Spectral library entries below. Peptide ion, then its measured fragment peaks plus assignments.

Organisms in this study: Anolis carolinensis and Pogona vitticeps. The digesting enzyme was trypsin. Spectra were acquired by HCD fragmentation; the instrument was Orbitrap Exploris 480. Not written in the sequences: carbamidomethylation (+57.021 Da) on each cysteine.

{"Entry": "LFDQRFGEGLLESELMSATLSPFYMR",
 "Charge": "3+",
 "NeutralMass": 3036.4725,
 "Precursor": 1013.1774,
 "masses": [120.082, 129.103, 130.290, 168.986, 169.134, 175.121, 199.072, 215.139, 217.083, 226.090, 233.166, 243.135, 260.125, 268.456, 270.242, 306.159, 330.168, 441.202, 525.752, 568.297, 573.282, 582.301, 638.842, 660.338, 696.314, 703.354, 703.866, 713.347, 737.872, 747.378, 782.372, 797.385, 800.378, 802.389, 807.413, 811.402, 867.944, 913.461, 993.497, 994.477, 1010.041, 1029.529, 1050.506, 1067.536, 1080.504, 1085.540, 1086.560, 1096.914, 1135.579, 1145.565, 1154.563, 1163.591, 1172.575, 1248.617, 1276.664, 1285.604, 1303.619, 1312.157, 1405.727, 1416.722, 1621.784, 1622.788, 1734.835],
 "heights": [15, 10, 5, 5, 7, 10, 6, 6, 10, 17, 12, 11, 5, 5, 5, 8, 10, 6, 9, 15, 6, 12, 10, 10, 8, 13, 8, 59, 15, 8, 5, 5, 100, 23, 7, 13, 8, 37, 14, 6, 6, 6, 17, 8, 7, 39, 15, 6, 7, 9, 11, 38, 75, 9, 19, 12, 48, 6, 18, 10, 11, 16, 9],
 "label": ["F immonium", "", "", "", "", "y(1)", "int ES-H2O", "int TL", "int ES", "", "a(2)", "int LE", "int SAT", "", "", "y(2)", "int LES", "", "b(9)++", "", "b(10)-H2O++", "b(10)++", "b(11)++", "b(5)", "y(5)-NH3", "b(12)++", "", "y(5)", "b(13)-H2O++", "", "y(6)-H2O", "", "y(6)", "b(14)-H2O++", "b(6)", "b(14)++", "b(15)++", "y(7)", "b(8)", "", "", "", "b(9)", "y(9)-H2O", "", "y(9)", "", "", "", "b(10)-H2O", "y(10)-H2O", "b(10)", "y(10)", "", "b(11)", "y(11)-H2O", "y(11)", "", "b(12)", "y(12)", "b(14)", "b(14) M+1", "b(15)"]}
Probability: 0.90

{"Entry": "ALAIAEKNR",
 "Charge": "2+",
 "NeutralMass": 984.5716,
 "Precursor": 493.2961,
 "masses": [129.102, 157.134, 171.579, 185.129, 223.901, 226.088, 256.166, 309.173, 401.232, 417.258, 457.777, 546.300, 617.233, 617.341, 730.426, 801.463, 961.885],
 "heights": [28, 96, 14, 71, 13, 37, 65, 12, 37, 25, 19, 18, 15, 100, 51, 70, 14],
 "label": ["", "a(2)", "", "b(2)", "", "", "b(3)", "y(5)++", "y(7)++", "y(3)", "y(8)++", "y(4)", "", "y(5)", "y(6)", "y(7)", ""]}
Probability: 0.99

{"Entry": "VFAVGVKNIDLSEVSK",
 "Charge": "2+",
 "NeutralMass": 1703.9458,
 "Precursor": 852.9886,
 "masses": [120.082, 127.087, 129.103, 130.087, 136.076, 143.082, 143.119, 147.113, 155.082, 167.083, 169.134, 171.077, 183.150, 200.141, 219.150, 226.079, 226.111, 228.134, 234.146, 242.115, 247.145, 268.130, 285.158, 299.135, 311.136, 318.183, 333.214, 411.729, 474.274, 549.291, 573.342, 644.866, 645.353, 662.376, 694.397, 719.359, 720.366, 725.392, 726.388, 729.917, 730.420, 777.404, 803.441, 803.948, 810.415, 822.448, 844.453, 845.432, 879.466, 890.478, 899.486, 926.468, 1004.529, 1038.472, 1041.516, 1043.594, 1055.577, 1066.539, 1132.617, 1191.618, 1231.678, 1288.719, 1289.707, 1372.759],
 "heights": [40, 67, 70, 13, 28, 23, 19, 33, 57, 14, 19, 62, 16, 13, 40, 13, 28, 14, 76, 28, 69, 14, 15, 13, 16, 100, 27, 16, 29, 17, 21, 13, 21, 29, 30, 15, 16, 16, 23, 19, 41, 17, 20, 28, 13, 22, 16, 17, 26, 17, 17, 14, 49, 12, 13, 22, 19, 13, 49, 17, 14, 52, 45, 18],
 "label": ["F immonium", "", "y(1)-H2O", "y(1)-NH3", "", "", "", "y(1)", "", "", "", "", "", "int NI-CO", "a(2)", "", "", "int NI", "y(2)", "", "b(2)", "", "", "", "", "b(3)", "y(3)", "", "b(5)", "y(5)", "b(6)", "y(12)++", "y(6)-NH3", "y(6)", "y(13)++", "", "", "", "", "y(14)++", "", "y(7)", "", "", "", "", "", "", "", "y(8)", "", "", "y(9)", "", "", "b(10)", "", "", "y(10)", "", "", "y(12)", "", "b(13)"]}
Probability: 0.99